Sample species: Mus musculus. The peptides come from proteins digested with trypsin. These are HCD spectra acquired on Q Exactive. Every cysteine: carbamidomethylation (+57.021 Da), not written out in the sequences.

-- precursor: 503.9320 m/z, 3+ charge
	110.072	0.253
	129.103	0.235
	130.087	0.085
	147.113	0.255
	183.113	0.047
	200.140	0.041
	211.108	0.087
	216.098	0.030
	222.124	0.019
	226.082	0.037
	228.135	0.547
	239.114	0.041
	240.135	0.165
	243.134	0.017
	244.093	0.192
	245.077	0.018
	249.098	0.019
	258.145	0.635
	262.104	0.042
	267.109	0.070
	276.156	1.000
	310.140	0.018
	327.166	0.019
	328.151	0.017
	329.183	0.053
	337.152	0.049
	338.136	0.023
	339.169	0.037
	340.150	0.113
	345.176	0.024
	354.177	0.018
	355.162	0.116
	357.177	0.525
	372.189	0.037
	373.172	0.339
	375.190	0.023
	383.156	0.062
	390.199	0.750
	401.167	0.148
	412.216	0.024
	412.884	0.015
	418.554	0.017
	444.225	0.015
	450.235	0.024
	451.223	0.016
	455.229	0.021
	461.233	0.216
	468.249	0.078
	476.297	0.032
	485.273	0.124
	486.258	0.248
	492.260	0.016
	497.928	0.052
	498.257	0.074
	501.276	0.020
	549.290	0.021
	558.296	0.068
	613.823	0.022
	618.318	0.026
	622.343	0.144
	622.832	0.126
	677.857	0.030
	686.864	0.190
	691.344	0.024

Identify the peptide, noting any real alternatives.
HELENLRARDEK
Match probability: 98%
Alternative assignments: none found

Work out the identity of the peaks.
{"immonium H": 110.072, "y1-H2O": 129.103, "y1-NH3": 130.087, "y1": 147.113, "int(NL-CO)": 200.140, "int(EN-CO)": 216.098, "int(EN-H2O)": 226.082, "int(NL)": 228.135, "a2": 239.114, "int(EL)": 243.134, "int(EN)": 244.093, "int(DE)": 245.077, "b2-H2O": 249.098, "y2-H2O": 258.145, "b2": 267.109, "y2": 276.156, "int(LEN-H2O)": 339.169, "int(LEN)": 357.177, "y3-H2O": 373.172, "precursor-H2O 3+": 497.928, "precursor-NH3 3+": 498.257, "y8 2+": 501.276, "y5": 618.318, "y10 2+": 622.343, "y11-H2O 2+": 677.857, "y11 2+": 686.864}

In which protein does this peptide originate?
Anoctamin-10 (Ano10, Q8BH79), residues 130 to 141.

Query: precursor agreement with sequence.
The computed m/z is 503.9305; the error is therefore +3.1 ppm.

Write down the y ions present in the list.
y1, y2, y5, y8, y10 and y11.

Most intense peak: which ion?
The ion at m/z 276.156 is y2, corresponding to the last 2 residues (EK), charge 1+.